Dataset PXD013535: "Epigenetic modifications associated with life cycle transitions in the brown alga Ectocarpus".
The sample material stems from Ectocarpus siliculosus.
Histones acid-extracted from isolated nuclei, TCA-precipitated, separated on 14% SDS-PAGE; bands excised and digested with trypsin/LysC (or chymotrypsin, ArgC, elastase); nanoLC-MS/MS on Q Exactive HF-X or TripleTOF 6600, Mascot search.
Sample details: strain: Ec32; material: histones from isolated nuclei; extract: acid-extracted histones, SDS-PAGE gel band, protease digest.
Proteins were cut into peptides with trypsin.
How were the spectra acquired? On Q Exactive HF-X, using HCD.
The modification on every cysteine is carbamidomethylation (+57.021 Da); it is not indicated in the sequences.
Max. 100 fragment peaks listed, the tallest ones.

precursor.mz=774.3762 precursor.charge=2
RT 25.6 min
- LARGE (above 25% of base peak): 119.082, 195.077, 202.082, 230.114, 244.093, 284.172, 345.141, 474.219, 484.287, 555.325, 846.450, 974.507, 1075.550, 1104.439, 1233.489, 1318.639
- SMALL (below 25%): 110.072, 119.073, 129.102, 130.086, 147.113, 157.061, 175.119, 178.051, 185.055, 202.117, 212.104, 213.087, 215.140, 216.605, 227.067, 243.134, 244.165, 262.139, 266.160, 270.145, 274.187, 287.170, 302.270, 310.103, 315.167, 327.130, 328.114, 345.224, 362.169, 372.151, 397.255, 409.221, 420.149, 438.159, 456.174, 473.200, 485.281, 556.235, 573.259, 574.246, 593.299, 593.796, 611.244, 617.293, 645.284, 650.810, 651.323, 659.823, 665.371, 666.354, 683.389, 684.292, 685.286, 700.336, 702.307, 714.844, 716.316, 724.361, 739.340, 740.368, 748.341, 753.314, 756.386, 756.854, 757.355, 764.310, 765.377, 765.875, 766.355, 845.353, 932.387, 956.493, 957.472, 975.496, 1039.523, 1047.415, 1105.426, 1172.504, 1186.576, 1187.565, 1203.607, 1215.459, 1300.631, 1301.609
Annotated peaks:
110.072 → imm. H
129.102 → y1-H2O
130.086 → y1-NH3
147.113 → y1
202.117 → a2
212.104 → b2-H2O
213.087 → b2-NH3
230.114 → b2
244.093 → internal-QD
266.160 → y2-H2O
284.172 → y2
327.130 → b3-H2O
328.114 → b3-NH3
345.141 → b3
372.151 → internal-QDQ
397.255 → y3
409.221 → internal-ASLH
456.174 → b4-NH3
473.200 → b4
484.287 → y4
555.325 → y5
556.235 → b5-H2O
574.246 → b5
593.299 → y10-H2O(2+)
593.796 → y10-NH3(2+)
650.810 → y11-H2O(2+)
659.823 → y11(2+)
665.371 → y6-H2O
666.354 → y6-NH3
683.389 → y6
684.292 → b6-H2O
685.286 → b6-NH3
702.307 → b6
714.844 → y12-H2O(2+)
765.377 → prec-H2O(2+)
765.875 → prec-H2O(2+) iso1
846.450 → y7
956.493 → y8-H2O
957.472 → y8-NH3
974.507 → y8
1075.550 → y9
1186.576 → y10-NH3
1203.607 → y10
1300.631 → y11-H2O
1301.609 → y11-NH3
1318.639 → y11
Candidate sequences:
1) TQDQTQYQASLHK 99%
Modified residues: none | Molecular formula: C65H102N20O24 | Precursor mass error: +0.2 ppm | Share of listed intensity explained: 56% | Bonds covered: 11 of 12 | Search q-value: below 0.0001 | Protein match: Eukaryotic translation initiation factor 4E like2 (EIF4E-like2, D7FIH1) | Order not fixed by the main ion series: T1-Q2